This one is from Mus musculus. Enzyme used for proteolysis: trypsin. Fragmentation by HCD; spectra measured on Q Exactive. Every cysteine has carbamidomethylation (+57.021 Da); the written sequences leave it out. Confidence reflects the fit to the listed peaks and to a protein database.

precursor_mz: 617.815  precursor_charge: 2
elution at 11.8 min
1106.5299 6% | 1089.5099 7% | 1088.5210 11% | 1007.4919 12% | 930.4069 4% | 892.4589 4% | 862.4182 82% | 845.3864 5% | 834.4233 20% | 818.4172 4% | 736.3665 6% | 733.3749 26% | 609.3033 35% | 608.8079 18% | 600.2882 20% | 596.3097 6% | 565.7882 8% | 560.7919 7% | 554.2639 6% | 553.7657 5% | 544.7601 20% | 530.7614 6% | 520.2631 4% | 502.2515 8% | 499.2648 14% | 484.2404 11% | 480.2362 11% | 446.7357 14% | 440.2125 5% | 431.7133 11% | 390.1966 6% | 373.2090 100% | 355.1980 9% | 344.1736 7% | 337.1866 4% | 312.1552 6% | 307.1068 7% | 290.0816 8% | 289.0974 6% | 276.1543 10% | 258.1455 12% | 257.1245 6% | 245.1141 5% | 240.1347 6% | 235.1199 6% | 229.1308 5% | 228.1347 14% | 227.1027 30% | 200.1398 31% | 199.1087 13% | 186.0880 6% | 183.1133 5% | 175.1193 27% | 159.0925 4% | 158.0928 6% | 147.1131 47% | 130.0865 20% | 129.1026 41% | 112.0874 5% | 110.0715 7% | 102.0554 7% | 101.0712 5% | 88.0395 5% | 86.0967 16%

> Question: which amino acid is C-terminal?
Lysine, written K.

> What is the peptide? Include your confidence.
NLDRPHEPEK (prob. 99%)

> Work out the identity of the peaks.
y3 373.2090, b7 862.4182, y1 147.1131, y1-H2O 129.1026, precursor-NH3^2 609.3033, a2 200.1398, internal EP 227.1027, b6 733.3749, a7 834.4233, b9^2 544.7601, y1-NH3 130.0865, precursor-H2O^2 608.8079, immonium L/I 86.0967, b4 499.2648, y7^2 446.7357, b2 228.1347, internal EP-CO 199.1087, y8 1007.4919, y2-H2O 258.1455, b8^2 480.2362, b7^2 431.7133, b9 1088.5210, y4-H2O 484.2404, y2 276.1543, y3-H2O 355.1980, y4 502.2515, y9^2 560.7919, immonium E 102.0554, immonium H 110.0715, y6 736.3665, internal PH 235.1199, b7-NH3 845.3864, immonium D 88.0395, immonium R-NH3 112.0874, internal RPHE 520.2631, y7 892.4589

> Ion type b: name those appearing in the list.
b2, b4, b6, b7, b8 and b9.

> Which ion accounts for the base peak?
The m/z 373.2090 peak is y3, meaning the last 3 residues (PEK), charge 1+.

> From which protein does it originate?
Actin-binding protein WASF1 (Wasf1, Q8R5H6), residues 183 to 192.

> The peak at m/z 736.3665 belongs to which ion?
That peak, m/z 736.3665, is y6: the last 6 residues (PHEPEK), charge 1+.